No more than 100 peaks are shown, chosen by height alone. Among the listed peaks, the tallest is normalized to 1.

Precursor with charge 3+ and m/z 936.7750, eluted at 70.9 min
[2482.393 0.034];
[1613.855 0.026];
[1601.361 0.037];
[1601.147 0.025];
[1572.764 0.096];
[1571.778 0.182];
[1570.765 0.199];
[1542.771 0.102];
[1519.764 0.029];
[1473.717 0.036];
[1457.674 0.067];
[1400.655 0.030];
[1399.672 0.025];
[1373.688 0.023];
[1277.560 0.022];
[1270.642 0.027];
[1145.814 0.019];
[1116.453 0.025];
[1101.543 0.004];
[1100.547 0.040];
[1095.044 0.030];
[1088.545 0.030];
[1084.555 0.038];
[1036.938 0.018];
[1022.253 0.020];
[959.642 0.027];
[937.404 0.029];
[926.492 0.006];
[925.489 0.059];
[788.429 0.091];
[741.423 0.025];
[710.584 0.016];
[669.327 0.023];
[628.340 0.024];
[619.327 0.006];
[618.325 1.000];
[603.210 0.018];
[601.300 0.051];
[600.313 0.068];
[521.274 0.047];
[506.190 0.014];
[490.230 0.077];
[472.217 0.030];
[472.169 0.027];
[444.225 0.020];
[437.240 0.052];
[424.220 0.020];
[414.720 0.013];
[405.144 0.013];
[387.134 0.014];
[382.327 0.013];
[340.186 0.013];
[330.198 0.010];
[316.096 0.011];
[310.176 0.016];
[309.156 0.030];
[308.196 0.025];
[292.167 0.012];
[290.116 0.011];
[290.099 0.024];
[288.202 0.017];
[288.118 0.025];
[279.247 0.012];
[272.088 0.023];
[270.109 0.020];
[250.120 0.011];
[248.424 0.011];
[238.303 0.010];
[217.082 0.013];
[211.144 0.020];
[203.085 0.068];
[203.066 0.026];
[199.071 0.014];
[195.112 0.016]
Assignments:
y2	310.18
y3	424.22
y4	521.27
y5	618.33
y7	788.43
y8	925.49
y9	1088.55
y13	1519.76
b2	203.09
b3	290.12
b4	405.14
y2-H2O	292.17
y5-NH3	601.30
b4-H2O	387.13
b6-H2O	603.21
internal PP	195.11
internal SE-H2O	199.07
internal SD	203.07
internal PL	211.14
internal SE	217.08
internal SDS-H2O	272.09
internal SDS	290.10
internal PPL	308.20
internal PPN	309.16
internal PLE	340.19
internal EPPL	437.24
internal PPNY	472.22
internal PPLETM	669.33
y5 M+1	619.33
y8 M+1	926.49
Likeliest peptide: AMSDSEPPLETMFGNIYHGIPPNYK
Probability: 90%
Elemental formula: C126H186N30O39S2 | Monoisotopic mass: 2807.2935 Da | Precursor mass error: +3.4 ppm

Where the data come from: This one is from Schistosoma mansoni. Sample details: material: esophageal fragment; time: adult, 45 days after mouse infection. Protein digestion was performed with trypsin.